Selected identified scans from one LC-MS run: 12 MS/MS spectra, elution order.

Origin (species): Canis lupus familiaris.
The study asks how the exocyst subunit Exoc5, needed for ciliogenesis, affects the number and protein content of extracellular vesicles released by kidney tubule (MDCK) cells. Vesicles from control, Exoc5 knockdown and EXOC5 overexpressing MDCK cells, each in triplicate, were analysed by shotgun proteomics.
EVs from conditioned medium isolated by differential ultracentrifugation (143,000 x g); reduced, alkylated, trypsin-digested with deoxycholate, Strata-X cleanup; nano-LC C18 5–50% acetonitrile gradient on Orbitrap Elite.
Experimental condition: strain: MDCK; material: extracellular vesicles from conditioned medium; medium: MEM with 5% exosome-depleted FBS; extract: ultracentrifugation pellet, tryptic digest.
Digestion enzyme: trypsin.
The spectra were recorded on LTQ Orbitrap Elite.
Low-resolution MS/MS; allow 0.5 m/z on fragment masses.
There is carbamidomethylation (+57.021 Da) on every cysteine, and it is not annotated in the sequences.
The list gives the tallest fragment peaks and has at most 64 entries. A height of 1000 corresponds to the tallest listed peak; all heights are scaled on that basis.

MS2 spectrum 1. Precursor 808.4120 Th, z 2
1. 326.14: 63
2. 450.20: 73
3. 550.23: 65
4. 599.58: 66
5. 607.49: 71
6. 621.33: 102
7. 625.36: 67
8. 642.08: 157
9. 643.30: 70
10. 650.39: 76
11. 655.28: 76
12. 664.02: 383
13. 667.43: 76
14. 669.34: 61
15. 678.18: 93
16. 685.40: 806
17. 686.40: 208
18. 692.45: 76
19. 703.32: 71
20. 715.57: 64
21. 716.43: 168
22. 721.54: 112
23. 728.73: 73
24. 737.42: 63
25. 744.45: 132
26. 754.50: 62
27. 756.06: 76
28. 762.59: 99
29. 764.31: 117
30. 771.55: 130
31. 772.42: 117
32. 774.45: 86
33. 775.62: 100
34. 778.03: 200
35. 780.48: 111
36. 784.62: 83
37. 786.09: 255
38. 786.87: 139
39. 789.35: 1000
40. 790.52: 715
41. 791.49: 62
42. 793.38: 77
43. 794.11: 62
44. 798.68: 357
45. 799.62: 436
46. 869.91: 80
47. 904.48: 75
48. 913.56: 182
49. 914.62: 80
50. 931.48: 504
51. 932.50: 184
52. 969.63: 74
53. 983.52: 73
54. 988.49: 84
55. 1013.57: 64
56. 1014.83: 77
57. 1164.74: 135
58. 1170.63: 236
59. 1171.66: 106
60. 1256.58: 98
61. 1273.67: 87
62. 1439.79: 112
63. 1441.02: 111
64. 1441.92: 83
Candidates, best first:
1) SSDRGTVVEPSGTPAR 90%
Identified fragments: 685.40 y7, 913.56 y9, 1170.63 y12, 664.02 y13++, 703.32 b7, 931.48 b9, 1273.67 b13, 326.14 y3-NH3, 667.43 y7-H2O, 756.06 y15-H2O++, 1256.58 b13-NH3, 774.45 a8, 721.54 y14++ or b15++, 799.62 p-H2O++, 914.62 y9 iso1, 932.50 b9 iso1, 1171.66 y12 iso1

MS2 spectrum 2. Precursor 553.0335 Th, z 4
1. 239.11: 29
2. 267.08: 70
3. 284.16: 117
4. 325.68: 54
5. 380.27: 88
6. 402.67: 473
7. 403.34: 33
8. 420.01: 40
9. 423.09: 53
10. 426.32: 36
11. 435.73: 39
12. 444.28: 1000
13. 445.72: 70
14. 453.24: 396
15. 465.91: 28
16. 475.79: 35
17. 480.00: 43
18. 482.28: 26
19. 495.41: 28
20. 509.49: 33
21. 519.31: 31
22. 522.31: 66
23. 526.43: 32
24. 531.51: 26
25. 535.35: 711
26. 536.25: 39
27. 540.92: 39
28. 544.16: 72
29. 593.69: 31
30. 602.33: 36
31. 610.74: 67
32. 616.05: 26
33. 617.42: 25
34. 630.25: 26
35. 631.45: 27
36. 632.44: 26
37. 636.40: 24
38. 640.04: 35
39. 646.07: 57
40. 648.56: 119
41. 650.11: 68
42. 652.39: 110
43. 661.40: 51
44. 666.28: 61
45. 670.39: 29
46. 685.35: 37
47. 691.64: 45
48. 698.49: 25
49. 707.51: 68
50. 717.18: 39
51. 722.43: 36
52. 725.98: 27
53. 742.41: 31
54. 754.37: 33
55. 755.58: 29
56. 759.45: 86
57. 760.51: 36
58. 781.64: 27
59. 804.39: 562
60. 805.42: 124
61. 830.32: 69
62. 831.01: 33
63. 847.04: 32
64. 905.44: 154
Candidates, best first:
1) HEVGKPEISENTEGANKIEK 99%
Identified fragments: 759.45 y7, 267.08 b2, 423.09 b4, 652.39 b12-H2O++, 239.11 a2, 380.27 y7++ or b7-H2O++, 648.56 y18+++ or b6, 760.51 y7 iso1

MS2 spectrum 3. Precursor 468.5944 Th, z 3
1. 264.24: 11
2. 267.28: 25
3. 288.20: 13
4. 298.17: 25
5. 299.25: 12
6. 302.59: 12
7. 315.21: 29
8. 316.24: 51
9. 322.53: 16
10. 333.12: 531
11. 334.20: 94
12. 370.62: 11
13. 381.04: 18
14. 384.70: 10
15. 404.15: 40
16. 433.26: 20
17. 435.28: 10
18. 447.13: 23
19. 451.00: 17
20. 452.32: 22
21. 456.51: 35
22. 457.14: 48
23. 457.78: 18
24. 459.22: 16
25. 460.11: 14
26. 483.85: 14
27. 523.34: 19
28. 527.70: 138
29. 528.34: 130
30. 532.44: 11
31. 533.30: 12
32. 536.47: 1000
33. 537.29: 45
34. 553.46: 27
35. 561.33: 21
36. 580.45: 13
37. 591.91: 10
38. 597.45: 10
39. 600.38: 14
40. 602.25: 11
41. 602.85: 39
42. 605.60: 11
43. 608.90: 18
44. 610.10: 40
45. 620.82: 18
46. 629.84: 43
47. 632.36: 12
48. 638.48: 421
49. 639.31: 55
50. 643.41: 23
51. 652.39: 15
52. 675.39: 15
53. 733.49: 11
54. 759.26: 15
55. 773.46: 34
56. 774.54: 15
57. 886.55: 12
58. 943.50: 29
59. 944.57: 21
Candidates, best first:
1) KGIVTTAERDWK 99%
Identified fragments: 333.12 y2, 553.46 y9++, 610.10 y10++, 638.48 y11++, 536.47 b10++, 315.21 y2-H2O, 316.24 y2-NH3, 527.70 b10-H2O++ or b10-NH3++

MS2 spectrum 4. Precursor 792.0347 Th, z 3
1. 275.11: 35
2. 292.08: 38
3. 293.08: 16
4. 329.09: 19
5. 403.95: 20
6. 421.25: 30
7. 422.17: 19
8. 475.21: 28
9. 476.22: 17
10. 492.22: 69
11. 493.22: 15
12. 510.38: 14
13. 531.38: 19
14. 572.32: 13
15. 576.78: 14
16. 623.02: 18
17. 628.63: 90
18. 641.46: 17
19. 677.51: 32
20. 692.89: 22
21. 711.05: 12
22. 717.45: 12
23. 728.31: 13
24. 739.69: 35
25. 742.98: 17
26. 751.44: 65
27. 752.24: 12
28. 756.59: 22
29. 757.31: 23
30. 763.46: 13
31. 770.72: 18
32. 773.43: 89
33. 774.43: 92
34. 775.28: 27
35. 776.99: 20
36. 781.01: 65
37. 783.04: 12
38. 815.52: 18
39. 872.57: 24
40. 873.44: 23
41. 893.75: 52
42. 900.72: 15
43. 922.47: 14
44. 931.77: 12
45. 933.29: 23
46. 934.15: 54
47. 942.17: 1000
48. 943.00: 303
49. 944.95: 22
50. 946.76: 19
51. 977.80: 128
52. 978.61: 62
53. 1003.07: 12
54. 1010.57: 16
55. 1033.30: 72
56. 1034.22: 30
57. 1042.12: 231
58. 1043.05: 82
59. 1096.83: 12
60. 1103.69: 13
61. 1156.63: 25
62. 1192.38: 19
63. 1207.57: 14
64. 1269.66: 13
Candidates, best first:
1) YQEAPPSVANNTGPHAASCFGAK 90%
Identified fragments: 893.75 y18++, 942.17 y19++, 628.63 y19+++, 977.80 y20++, 1042.12 y21++, 292.08 b2, 421.25 b3, 492.22 b4, 773.43 b7, 872.57 b8, 493.22 b4 iso1

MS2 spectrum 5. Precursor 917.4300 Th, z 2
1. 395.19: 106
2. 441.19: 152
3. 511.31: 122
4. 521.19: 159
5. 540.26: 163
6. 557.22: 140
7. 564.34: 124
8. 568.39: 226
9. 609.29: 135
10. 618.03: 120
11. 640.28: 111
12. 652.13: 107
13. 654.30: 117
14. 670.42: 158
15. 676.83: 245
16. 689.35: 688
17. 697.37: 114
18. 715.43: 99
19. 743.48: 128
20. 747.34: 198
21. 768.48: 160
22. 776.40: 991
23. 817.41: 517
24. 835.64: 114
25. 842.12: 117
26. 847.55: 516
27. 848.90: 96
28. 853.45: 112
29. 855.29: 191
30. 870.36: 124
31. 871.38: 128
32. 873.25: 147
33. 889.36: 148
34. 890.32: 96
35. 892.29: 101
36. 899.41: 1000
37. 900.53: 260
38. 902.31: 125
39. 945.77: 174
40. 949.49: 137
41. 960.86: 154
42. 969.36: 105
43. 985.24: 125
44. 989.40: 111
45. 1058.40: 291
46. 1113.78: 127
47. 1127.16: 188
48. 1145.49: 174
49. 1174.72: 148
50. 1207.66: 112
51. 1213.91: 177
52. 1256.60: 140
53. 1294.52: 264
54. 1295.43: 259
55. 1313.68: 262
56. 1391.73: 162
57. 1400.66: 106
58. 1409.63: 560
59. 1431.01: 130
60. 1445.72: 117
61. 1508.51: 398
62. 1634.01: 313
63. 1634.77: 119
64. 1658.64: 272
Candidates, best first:
1) PEVVDSCSLASPASVCR 99%
Identified fragments: 521.19 y4, 689.35 y6, 776.40 y7, 847.55 y8, 1207.66 y11, 1294.52 y12, 1409.63 y13, 1508.51 y14, 540.26 b5, 1058.40 b10, 1145.49 b11, 1313.68 b13, 1400.66 b14, 609.29 b6-H2O, 969.36 b9-H2O, 1295.43 y12 iso1

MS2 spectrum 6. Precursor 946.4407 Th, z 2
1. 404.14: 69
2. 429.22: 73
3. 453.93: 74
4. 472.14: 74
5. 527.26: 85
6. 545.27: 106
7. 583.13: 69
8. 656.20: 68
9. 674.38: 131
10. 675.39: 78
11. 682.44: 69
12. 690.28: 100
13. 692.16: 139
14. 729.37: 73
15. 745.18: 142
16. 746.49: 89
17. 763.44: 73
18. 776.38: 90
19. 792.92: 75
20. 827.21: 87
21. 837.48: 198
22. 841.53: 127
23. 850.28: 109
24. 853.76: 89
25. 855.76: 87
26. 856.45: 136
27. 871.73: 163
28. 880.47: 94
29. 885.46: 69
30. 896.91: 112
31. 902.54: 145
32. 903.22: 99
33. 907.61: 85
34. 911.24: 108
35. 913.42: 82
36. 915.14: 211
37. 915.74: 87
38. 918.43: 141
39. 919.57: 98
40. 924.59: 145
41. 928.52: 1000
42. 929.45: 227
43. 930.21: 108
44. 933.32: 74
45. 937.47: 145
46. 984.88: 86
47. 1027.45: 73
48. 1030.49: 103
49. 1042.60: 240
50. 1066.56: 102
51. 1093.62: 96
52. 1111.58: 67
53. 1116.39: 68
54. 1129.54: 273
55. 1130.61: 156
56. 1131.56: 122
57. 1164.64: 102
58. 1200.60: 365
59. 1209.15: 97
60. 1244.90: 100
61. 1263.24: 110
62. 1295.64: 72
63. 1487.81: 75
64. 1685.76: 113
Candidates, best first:
1) SPSDSSMASTPVAEQIER 90%
Identified fragments: 545.27 y4, 674.38 y5, 1042.60 y9, 1129.54 y10, 1200.60 y11, 903.22 y17++, 692.16 b7, 763.44 b8, 850.28 b9, 527.26 y4-H2O, 656.20 y5-H2O, 1111.58 y10-H2O, 1487.81 y14-H2O, 933.32 b10-H2O, 1030.49 b11-H2O, 745.18 b8-H2O or y6, 937.47 p-H2O++, 1130.61 y10 iso1

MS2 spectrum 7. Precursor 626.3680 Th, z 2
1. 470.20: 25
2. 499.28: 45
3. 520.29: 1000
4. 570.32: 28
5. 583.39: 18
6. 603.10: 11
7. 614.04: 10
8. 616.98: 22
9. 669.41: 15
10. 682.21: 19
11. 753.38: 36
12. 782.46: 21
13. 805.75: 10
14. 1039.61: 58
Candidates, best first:
1) IVPCLVAPVAGR 90%
Identified fragments: 499.28 y5, 570.32 y6, 669.41 y7, 782.46 y8, 1039.61 y10, 520.29 y10++, 470.20 b4, 583.39 b5, 753.38 b7

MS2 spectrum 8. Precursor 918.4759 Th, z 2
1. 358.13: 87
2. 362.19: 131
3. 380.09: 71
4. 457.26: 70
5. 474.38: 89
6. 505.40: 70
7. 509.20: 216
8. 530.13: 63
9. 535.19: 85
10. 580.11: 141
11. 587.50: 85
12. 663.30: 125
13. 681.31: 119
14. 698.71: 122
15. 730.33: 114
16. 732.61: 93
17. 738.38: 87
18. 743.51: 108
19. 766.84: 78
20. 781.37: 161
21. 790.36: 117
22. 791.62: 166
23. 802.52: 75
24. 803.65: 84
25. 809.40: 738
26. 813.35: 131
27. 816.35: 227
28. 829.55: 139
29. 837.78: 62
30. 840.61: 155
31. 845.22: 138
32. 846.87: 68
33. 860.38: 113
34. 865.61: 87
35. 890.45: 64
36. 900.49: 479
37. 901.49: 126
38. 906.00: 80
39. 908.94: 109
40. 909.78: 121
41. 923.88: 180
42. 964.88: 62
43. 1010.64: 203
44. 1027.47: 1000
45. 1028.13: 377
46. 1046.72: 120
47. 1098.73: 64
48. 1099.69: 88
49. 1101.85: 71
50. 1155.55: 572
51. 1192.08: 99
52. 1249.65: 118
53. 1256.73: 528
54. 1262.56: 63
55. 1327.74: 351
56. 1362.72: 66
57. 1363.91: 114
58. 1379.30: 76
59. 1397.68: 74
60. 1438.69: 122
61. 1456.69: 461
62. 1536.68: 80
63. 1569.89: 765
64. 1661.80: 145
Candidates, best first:
1) HEIEATGAPQSQLLWR 99%
Identified fragments: 474.38 y3, 587.50 y4, 802.52 y6, 1027.47 y8, 1098.73 y9, 1155.55 y10, 1256.73 y11, 1327.74 y12, 1456.69 y13, 1569.89 y14, 380.09 b3, 509.20 b4, 580.11 b5, 681.31 b6, 738.38 b7, 809.40 b8, 1249.65 b12, 1362.72 b13, 1661.80 b15, 457.26 y3-NH3, 505.40 y8-H2O++, 1438.69 y13-H2O, 362.19 b3-H2O, 663.30 b6-H2O, 781.37 a8, 909.78 p-H2O++

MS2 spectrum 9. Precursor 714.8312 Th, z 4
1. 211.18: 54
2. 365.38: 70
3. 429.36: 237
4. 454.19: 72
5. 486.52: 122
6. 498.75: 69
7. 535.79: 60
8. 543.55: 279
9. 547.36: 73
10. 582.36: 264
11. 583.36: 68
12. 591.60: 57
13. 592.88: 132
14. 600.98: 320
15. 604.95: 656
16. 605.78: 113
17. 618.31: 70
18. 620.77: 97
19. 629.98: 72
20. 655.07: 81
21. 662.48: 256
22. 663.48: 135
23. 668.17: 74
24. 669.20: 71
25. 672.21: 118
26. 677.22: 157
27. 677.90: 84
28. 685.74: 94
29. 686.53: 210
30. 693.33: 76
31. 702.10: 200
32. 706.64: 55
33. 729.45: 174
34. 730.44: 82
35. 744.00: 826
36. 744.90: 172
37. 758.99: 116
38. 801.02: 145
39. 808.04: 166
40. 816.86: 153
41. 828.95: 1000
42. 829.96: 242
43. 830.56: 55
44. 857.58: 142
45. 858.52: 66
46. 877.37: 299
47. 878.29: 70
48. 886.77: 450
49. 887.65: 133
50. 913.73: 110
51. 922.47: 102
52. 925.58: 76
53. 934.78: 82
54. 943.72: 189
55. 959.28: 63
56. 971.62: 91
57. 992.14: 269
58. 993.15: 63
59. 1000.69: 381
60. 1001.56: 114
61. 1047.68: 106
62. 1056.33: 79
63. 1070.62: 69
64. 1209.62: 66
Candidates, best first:
1) ARPEGAFQNNDGLYDPDCDEKGLFK 99%
Identified fragments: 498.75 y8++, 604.95 y10++, 662.48 y11++, 744.00 y12++, 828.95 y14++, 886.77 y15++, 943.72 y16++, 1000.69 y17++, 454.19 b4, 582.36 b6, 729.45 b7, 365.38 b7++, 857.58 b8, 429.36 b8++, 971.62 b9, 486.52 b9++, 543.55 b10++, 600.98 b11++, 685.74 b13++, 211.18 b2-NH3, 877.37 y23+++ or y15-H2O++, 583.36 b6 iso1, 730.44 b7 iso1, 858.52 b8 iso1

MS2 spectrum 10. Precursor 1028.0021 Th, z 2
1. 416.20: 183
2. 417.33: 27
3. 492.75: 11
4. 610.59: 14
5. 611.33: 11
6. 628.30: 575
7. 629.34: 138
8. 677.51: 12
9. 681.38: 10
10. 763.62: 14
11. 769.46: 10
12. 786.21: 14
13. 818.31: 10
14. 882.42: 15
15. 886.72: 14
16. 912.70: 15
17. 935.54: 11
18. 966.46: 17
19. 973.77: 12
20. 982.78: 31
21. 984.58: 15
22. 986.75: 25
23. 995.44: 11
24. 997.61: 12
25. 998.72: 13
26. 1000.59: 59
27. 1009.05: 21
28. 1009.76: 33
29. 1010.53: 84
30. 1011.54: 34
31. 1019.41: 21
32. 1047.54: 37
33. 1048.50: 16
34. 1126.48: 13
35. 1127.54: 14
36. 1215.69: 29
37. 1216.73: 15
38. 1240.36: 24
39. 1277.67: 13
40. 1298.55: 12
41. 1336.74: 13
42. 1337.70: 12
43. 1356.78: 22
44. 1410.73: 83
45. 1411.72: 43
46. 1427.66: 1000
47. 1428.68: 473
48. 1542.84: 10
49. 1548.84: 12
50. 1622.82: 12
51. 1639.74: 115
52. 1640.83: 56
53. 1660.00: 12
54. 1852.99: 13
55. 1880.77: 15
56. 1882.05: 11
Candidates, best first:
1) RAPAACFCIPAPDPDAVAR 90%
Identified fragments: 416.20 y4, 628.30 y6, 1428.68 y13, 1047.54 b9, 1215.69 b11, 1427.66 b13, 1639.74 b15, 1410.73 y13-H2O or b13-NH3, 417.33 y4 iso1, 629.34 y6 iso1, 1048.50 b9 iso1, 1216.73 b11 iso1, 1640.83 b15 iso1

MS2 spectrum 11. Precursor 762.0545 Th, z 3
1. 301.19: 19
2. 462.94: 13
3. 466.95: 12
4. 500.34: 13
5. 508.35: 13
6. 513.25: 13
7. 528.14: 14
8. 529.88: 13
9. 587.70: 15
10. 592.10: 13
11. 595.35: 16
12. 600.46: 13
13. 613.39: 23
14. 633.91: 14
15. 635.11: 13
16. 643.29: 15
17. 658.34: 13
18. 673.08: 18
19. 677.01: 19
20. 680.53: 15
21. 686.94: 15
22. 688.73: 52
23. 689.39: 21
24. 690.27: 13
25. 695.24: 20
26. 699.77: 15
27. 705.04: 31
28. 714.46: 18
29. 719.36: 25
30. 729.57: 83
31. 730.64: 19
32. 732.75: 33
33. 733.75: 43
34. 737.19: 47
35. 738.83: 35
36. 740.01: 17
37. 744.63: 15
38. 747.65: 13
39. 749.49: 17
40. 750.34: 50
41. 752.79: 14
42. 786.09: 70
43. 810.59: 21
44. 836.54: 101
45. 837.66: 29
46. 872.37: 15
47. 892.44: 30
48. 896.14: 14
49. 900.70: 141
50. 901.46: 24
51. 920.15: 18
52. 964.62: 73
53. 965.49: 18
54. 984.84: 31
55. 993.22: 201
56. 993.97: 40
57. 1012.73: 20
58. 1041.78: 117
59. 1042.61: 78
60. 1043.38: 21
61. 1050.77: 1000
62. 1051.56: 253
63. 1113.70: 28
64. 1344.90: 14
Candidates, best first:
1) AIDGQQTIIACIESHQFQPK 99%
Identified fragments: 1113.70 y9, 729.57 y12++, 786.09 y13++, 836.54 y14++, 900.70 y15++, 964.62 y16++, 993.22 y17++, 1050.77 y18++, 613.39 b6, 1041.78 y18-H2O++

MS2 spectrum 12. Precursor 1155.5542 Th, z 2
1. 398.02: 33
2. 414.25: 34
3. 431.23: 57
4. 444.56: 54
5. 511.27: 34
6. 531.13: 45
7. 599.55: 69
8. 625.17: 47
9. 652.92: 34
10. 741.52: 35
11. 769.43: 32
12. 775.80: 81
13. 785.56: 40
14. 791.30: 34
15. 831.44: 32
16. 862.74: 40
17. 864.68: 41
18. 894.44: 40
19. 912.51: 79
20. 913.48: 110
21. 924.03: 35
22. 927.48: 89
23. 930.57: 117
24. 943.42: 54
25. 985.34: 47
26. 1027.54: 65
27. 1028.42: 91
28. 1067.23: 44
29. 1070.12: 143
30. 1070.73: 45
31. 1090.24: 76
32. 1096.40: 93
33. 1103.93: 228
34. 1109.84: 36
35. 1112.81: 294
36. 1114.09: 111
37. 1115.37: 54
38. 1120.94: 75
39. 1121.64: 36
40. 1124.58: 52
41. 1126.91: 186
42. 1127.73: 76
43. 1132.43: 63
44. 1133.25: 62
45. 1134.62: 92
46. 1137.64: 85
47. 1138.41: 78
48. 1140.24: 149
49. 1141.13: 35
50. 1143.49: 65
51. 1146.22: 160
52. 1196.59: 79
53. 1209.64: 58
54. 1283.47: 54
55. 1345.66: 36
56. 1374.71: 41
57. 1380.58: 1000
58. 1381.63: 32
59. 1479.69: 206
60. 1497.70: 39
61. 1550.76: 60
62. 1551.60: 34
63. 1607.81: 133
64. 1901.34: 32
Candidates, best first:
1) FLQNSIGAVPSPVDCYLCNR 90%
Identified fragments: 1196.59 y9, 1283.47 y10, 1380.58 y11, 1479.69 y12, 1550.76 y13, 775.80 y13++, 1607.81 y14, 831.44 b8, 930.57 b9, 1027.54 b10, 431.23 y3-H2O, 912.51 b9-H2O, 913.48 b9-NH3, 1381.63 y11 iso1, 1551.60 y13 iso1